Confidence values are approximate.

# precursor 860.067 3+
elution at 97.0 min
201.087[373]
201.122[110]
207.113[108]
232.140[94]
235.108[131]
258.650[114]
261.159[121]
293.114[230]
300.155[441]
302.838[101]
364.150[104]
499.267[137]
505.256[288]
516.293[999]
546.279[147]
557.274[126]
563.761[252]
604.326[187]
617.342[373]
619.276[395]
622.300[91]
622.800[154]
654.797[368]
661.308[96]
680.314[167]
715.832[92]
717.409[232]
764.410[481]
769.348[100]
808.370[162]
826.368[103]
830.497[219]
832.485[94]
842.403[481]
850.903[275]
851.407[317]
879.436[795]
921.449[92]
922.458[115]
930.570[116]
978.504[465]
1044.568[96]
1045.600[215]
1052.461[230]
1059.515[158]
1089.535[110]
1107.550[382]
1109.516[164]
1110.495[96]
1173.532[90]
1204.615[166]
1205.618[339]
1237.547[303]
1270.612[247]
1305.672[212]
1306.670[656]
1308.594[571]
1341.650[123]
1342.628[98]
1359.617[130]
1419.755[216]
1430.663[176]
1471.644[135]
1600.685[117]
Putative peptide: (+42.01)-ITYHPDGPEGQAYEVDFTPPFR - 30%
Peak labels:
516.293	y4
879.436	y7
1308.594	b12
764.410	y6
978.504	y8
619.276	b11^2
1107.550	y9
617.342	y5
654.797	b12^2
1237.547	b11
1270.612	y10
293.114	internal YE
1052.461	b9
808.370	b7-H2O
499.267	y4-NH3
1471.644	b13
235.108	internal AY
557.274	b4
1341.650	y11
1600.685	b14
258.650	y4^2
1089.535	y9-H2O
207.113	internal AY-CO
364.150	internal AYE
826.368	b7
769.348	b6

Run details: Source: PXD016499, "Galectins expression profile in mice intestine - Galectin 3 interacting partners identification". The sample was sourced from Mus musculus. Conditions of this sample: strain: C57BL/6; material: jejunum enterocytes. Proteins were cut into peptides with trypsin. The fragmentation method was HCD.